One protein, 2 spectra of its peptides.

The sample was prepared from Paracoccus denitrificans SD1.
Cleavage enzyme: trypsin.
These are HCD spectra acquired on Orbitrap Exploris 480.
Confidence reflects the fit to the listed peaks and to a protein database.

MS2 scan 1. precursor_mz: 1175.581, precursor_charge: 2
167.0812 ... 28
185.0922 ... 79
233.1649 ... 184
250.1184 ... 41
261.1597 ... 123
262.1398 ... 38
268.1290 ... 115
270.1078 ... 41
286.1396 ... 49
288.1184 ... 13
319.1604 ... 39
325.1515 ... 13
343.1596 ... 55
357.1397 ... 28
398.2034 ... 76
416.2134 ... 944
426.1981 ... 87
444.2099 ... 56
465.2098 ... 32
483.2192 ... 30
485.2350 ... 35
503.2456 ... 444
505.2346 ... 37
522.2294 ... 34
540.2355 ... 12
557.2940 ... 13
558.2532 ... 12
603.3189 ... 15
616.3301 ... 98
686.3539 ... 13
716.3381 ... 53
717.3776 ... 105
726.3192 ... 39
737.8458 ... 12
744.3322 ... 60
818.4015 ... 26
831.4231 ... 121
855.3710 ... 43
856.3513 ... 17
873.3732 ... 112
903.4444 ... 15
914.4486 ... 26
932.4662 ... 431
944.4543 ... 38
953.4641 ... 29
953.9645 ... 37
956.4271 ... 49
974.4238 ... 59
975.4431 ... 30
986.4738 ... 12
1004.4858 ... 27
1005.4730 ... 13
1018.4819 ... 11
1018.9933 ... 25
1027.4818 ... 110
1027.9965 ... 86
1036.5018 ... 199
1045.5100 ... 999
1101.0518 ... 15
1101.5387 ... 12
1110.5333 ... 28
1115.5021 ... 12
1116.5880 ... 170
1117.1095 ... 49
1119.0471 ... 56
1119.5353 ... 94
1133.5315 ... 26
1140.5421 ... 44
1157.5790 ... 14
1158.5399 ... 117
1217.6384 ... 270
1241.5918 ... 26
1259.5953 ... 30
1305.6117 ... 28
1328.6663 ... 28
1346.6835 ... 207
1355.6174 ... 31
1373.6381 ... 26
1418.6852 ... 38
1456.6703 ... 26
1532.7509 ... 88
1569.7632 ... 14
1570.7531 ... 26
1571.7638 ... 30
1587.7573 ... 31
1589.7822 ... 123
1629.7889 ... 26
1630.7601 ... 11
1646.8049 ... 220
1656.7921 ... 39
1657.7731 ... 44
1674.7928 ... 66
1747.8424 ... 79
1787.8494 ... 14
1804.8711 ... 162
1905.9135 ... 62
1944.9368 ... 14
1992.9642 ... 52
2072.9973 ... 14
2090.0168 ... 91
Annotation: y2 +DK at 262.14; y3 +G at 319.16; y4 +P at 416.21; y5 +S at 503.25; y6 +L at 616.33; y7 +T at 717.38; y8 +N at 831.42; y9 +T at 932.47; y11 +AI at 1116.59; y12 +T at 1217.64; y13 +E at 1346.68; y14 +W at 1532.75; y15 +G at 1589.78; y16 +G at 1646.80; y17 +T at 1747.84; y18 +G at 1804.87; y19 +T at 1905.91; y19++ at 953.46; y20 +S at 1992.96; y21 +P at 2090.02; y21++ at 1045.51; y22++ +F at 1119.05; b2 +LF at 261.16; b6 at 603.32; b9 +TGG at 818.40; b10 +W at 1004.49; b11 +E at 1133.53; b13 +TA at 1305.61; b14 +I at 1418.69; y4-H2O at 398.20; y5-H2O at 485.24; y9-H2O at 914.45; y13-H2O at 1328.67; y15-H2O at 1571.76; y16-NH3 at 1629.79; y18-NH3 at 1787.85; y19-H2O++ at 944.45; y21-NH3 at 2073.00; y21-H2O++ at 1036.50; y22-NH3++ at 1110.53; b7-H2O at 686.35; b10-H2O at 986.47; b11-H2O at 1115.50; a2 at 233.16; PS-H2O internal at 167.08; PS internal at 185.09; PST-H2O internal at 268.13; PGD internal at 270.11; PST internal at 286.14; PSTG internal at 343.16; SPGD internal at 357.14; PSTGT internal at 444.21; y19++ 13C at 953.96
Sequences that fit:
  LFPSTGTGGWETAITNTLSPGDK, 99%

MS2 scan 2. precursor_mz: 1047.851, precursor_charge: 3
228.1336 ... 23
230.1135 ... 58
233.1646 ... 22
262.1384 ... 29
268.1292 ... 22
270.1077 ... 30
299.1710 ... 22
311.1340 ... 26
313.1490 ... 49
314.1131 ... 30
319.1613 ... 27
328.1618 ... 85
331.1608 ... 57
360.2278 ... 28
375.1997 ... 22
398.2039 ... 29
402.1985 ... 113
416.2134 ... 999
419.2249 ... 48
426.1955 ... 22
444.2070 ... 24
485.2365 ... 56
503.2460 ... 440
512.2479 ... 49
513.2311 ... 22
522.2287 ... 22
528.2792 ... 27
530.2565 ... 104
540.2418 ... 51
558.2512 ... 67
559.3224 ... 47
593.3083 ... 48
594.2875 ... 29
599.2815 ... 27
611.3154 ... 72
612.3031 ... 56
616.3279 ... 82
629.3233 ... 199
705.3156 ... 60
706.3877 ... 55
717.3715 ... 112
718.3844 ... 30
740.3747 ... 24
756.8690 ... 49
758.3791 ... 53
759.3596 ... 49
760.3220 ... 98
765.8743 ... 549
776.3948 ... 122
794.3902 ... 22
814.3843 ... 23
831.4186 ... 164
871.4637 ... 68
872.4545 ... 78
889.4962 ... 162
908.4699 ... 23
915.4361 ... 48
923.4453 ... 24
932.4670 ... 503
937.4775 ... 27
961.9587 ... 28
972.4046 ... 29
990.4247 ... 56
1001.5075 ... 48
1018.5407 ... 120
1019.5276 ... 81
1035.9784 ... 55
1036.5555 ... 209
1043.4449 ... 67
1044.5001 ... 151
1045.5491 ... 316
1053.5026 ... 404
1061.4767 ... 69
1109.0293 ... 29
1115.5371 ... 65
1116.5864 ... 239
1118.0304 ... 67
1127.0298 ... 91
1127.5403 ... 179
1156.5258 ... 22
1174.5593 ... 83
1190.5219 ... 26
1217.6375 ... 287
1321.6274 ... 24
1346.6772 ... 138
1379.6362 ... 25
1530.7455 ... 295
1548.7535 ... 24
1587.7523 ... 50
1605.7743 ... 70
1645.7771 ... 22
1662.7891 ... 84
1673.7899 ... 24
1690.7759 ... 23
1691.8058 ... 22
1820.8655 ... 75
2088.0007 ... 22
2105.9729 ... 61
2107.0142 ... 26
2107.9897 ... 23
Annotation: y2 +DK at 262.14; y3 +G at 319.16; y4 +P at 416.21; y5 +S at 503.25; y6 +L at 616.33; y7 +T at 717.37; y8 +N at 831.42; y9 +T at 932.47; y10 +I at 1045.55; y11 +A at 1116.59; y12 +T at 1217.64; y13 +E at 1346.68; y14 +W(+15.99) at 1548.75; y15 +G at 1605.77; y16 +G at 1662.79; y18 +GT at 1820.87; y21++ +PST at 1053.50; y22++ +F at 1127.03; b3 +TTQ at 331.16; b4 +A at 402.20; b5 +Q at 530.26; b6 +V at 629.32; b7 +F at 776.39; b9 +LF at 1036.56; y4-H2O at 398.20; y5-H2O at 485.24; y8-NH3 at 814.38; y9-NH3 at 915.44; y14-H2O at 1530.75; y14-H2O++ at 765.87; y15-H2O at 1587.75; y15-H2O++ at 794.39; y16-NH3 at 1645.78; y21-H2O at 2088.00; y21-H2O++ at 1044.50; y22-H2O++ at 1118.03; b3-H2O at 313.15; b5-H2O at 512.25; b5-NH3 at 513.23; b6-H2O at 611.32; b6-NH3 at 612.30; b7-H2O at 758.38; b7-NH3 at 759.36; b8-H2O at 871.46; b8-NH3 at 872.45; b9-H2O at 1018.54; b9-NH3 at 1019.53; QV internal at 228.13; TQ internal at 230.11; PGD internal at 270.11; AQV internal at 299.17; QAQ internal at 328.16; VFL internal at 360.23; QVF internal at 375.20; PSTGT internal at 444.21; y22++ 13C at 1127.54
Sequences that fit:
  TTQAQVFLFPSTGTGGW(+15.99)ETAITNTLSPGDK, 90%

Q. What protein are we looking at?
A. L-aspartate--glyoxylate aminotransferase (bhcA, A1B8Z3).

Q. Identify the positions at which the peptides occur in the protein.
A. TTQAQVFLFPSTGTGGWETAITNTLSPGDK (52-81), LFPSTGTGGWETAITNTLSPGDK (59-81).

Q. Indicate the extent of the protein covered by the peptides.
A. 8% coverage, from 30 of 396 residues.